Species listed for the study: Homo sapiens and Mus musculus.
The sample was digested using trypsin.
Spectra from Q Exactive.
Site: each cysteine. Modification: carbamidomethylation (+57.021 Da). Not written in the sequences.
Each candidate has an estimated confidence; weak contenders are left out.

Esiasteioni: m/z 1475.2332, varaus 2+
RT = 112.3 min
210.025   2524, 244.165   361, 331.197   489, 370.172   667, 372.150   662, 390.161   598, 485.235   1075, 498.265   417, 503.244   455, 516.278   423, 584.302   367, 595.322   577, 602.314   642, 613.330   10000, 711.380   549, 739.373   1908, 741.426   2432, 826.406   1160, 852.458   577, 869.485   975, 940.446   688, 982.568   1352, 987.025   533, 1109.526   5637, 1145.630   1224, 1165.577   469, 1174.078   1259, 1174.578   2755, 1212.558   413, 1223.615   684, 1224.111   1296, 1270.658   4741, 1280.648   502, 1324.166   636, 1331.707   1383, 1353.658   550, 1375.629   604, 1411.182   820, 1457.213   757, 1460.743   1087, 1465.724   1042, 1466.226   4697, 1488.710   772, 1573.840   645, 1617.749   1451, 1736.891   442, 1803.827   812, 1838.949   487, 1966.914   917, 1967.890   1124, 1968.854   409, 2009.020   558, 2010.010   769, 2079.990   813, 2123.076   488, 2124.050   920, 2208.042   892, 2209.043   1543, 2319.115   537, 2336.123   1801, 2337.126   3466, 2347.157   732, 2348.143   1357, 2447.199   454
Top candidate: SSQSIVHSNGNTYLEWYLQKPGQSPK at M+1 [confident]
Modifications: none; Formula: C131H198N36O42; Calculated mass: 2947.4464 Da; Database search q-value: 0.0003; Measured neutral mass: 2948.452 Da (M+1 peak); Residues the ladder does not order: S1-S4, G10-T12, G22-Q23, P25-K26
Ion assignments:
mz,ion
244.165,y2+
331.197,y3+
370.172,PGQS internal
372.150,b4-H2O+
390.161,b4+
485.235,b5-H2O+
498.265,y5-H2O+
503.244,b5+
516.278,y5+
584.302,b6-H2O+
595.322,y6-H2O+
602.314,b6+
613.330,y6+
711.380,a7+
739.373,b7+
741.426,y7+
826.406,b8+
852.458,y8-NH3+
869.485,y8+
940.446,b9+
982.568,y9+
1145.630,y10+
1165.577,y20-NH3++
1174.078,y20++
1174.578,y20++ 13C
1212.558,b12+
1223.615,y21++
1224.111,y21++ 13C
1331.707,y11+
1375.629,b13+
1460.743,y12+
1465.724,parent-H2O++
1466.226,parent-NH3++
1488.710,b14+
1573.840,y13+
1617.749,b15+
1736.891,y14+
1803.827,b16+
1966.914,b17+
2009.020,y17+
2010.010,y17+ 13C
2079.990,b18+
2123.076,y18+
2208.042,b19+
2209.043,b19+ 13C
2319.115,b20-NH3+
2336.123,b20+
2337.126,b20+ 13C
2347.157,y20+
2348.143,y20+ 13C